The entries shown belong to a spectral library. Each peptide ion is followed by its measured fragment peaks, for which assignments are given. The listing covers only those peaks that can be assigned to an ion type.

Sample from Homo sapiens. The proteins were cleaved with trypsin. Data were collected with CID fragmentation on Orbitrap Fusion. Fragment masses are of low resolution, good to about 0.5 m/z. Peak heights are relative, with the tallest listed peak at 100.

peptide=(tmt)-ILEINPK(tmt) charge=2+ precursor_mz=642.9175
[315.33,16] = a1; [343.23,34] = b1; [376.22,33] = y1; [456.33,26] = b2; [473.28,100] = y2; [474.17,16] = y2 13C
[557.38,8] = a3; [585.35,57] = b3; [586.33,10] = b3 13C; [587.37,34] = y3; [588.52,8] = y3 13C; [634.05,82] = p-H2O²⁺
[698.37,33] = b4; [700.33,48] = y4; [829.37,23] = y5; [830.45,7] = y5 13C; [942.48,64] = y6
Assignment confidence: 98%

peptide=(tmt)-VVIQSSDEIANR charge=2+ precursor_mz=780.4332
[301.19,19] = a1; [329.25,47] = b1; [400.27,7] = a2; [428.31,56] = b2; [429.29,6] = b2 13C; [473.29,27] = y4
[541.38,40] = b3; [584.21,9] = y5-H2O; [602.26,100] = y5; [603.21,13] = y5 13C; [669.41,41] = b4; [717.29,8] = y6
[756.32,14] = b5; [771.67,64] = p-H2O²⁺; [804.25,12] = y7; [843.22,6] = b6; [891.36,38] = y8; [958.69,89] = b7
[1019.25,36] = y9; [1132.21,62] = y10; [1133.13,18] = y10 13C; [1200.56,23] = b9; [1231.33,71] = y11; [1385.66,11] = b11
Assignment confidence: 99%

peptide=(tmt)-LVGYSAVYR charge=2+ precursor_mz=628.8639
[343.20,49] = b1; [442.36,31] = b2; [749.45,31] = b5; [815.47,77] = y7; [820.21,52] = b6; [914.42,100] = y8
[919.24,71] = b7; [1082.34,34] = b8
Assignment confidence: 99%